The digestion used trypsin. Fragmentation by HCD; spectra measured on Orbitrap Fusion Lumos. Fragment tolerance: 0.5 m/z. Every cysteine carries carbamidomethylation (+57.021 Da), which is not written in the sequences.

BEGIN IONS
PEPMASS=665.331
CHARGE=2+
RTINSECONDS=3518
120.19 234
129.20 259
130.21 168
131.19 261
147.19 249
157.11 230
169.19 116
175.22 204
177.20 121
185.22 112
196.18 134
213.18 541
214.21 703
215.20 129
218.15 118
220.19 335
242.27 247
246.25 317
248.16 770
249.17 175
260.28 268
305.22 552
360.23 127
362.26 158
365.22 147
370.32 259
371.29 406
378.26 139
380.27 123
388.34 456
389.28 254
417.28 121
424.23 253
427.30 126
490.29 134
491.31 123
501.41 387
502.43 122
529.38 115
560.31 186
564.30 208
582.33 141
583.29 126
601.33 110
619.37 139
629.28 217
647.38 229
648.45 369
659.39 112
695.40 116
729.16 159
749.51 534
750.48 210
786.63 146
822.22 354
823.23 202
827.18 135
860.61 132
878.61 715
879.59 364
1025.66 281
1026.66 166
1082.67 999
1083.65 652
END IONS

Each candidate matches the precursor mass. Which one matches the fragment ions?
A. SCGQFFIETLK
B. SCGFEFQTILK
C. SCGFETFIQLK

Choice C, SCGFETFIQLK.

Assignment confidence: firm
Matched peaks: 147.19 y1; 260.28 y2; 388.34 y3; 501.41 y4; 648.45 y5; 749.51 y6; 878.61 y7; 1025.66 y8; 1082.67 y9; 248.16 b2; 305.22 b3; 129.20 y1-H2O; 242.27 y2-H2O; 370.32 y3-H2O; 371.29 y3-NH3; 860.61 y7-H2O; 220.19 a2; 424.23 a4; 120.19 immonium F; 502.43 y4 iso1; 750.48 y6 iso1; 879.59 y7 iso1; 1026.66 y8 iso1; 1083.65 y9 iso1